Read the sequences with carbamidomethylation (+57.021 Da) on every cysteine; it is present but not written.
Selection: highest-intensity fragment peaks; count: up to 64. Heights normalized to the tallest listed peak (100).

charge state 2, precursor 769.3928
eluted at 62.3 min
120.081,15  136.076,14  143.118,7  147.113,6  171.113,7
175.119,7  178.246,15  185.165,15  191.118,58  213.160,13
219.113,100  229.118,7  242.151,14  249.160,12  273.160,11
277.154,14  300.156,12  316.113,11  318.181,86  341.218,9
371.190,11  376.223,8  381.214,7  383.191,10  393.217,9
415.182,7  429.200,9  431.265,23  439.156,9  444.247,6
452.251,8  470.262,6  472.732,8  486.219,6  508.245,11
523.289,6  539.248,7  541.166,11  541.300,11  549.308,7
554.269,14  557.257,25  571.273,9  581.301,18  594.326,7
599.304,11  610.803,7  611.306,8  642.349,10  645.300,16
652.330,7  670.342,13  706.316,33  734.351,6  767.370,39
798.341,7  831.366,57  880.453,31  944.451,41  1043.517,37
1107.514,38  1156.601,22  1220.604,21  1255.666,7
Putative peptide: AFVLYLGEHDM(ox)VK
Conf.: 0.99
Other possibilities: none
Modified residues: oxidation on M11 | Molecular formula: C71H108N16O20S | Error: +4.2 ppm | Explained intensity: 72% | Bonds covered: 9 of 12 | Precursor neutral mass: 1536.771 Da | Order taken from the database: A1-F2, G7-E8, M11-V12
Peak assignments: {"b_2": 219.11, "b_3": 318.18, "a_2": 191.12, "y_7": 831.37, "y_8": 944.45, "y_7-CH4SO": 767.37, "y_9": 1107.51, "y_9-CH4SO": 1043.52, "y_8-CH4SO": 880.45, "b_4": 431.27, "y_10-CH4SO": 1156.60, "y_10": 1220.60, "y_5-CH4SO": 581.30, "y_5": 645.30, "imm F": 120.08, "internal VL-CO": 185.17, "imm Y": 136.08, "internal LY": 277.15, "internal VL": 213.16, "internal LY-CO": 249.16, "internal LGE": 300.16, "y_4": 508.25, "internal GEHD": 439.16, "y_3": 393.22, "internal VLY": 376.22, "y_10(2+) M+1": 611.31, "y_8(2+)": 472.73, "internal LG-CO": 143.12, "internal LG": 171.11, "y_11-CH4SO": 1255.67, "b_5": 594.33, "y_10(2+)": 610.80, "y_1": 147.11, "y_4-CH4SO": 444.25, "internal FVLY": 523.29}

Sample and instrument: Sample source (organism): Moorella thermoacetica ATCC 39073. The sample: strain: ATCC 39073. enzyme=trypsin. Acquisition details: instrument Orbitrap Fusion Lumos, fragmentation HCD.